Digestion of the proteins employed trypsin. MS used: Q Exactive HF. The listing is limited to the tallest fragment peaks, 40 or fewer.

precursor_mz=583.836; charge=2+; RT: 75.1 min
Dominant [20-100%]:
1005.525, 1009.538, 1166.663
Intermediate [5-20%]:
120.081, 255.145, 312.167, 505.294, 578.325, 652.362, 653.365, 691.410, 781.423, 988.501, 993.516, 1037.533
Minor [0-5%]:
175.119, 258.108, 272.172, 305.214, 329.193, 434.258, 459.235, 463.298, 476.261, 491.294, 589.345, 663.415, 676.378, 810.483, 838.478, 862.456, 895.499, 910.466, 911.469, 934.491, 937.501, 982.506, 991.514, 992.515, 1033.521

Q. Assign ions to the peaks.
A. y1 175.119 | y2 272.172 | y3 329.193 | y4 476.261 | y5 589.345 | y6 676.378 | b1 491.294 | b2 578.325 | b3 691.410 | b4 838.478 | b5 895.499 | y2-NH3 255.145 | y3-NH3 312.167 | y4-NH3 459.235 | a1 463.298 | a3 663.415 | a4 810.483 | precursor 1166.663 | imm F 120.081 | intact tag 305.214

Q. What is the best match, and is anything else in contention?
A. (tmtpro)-WSLFGPR - near certain, 99%

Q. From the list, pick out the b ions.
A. b1, b2, b3, b4 and b5.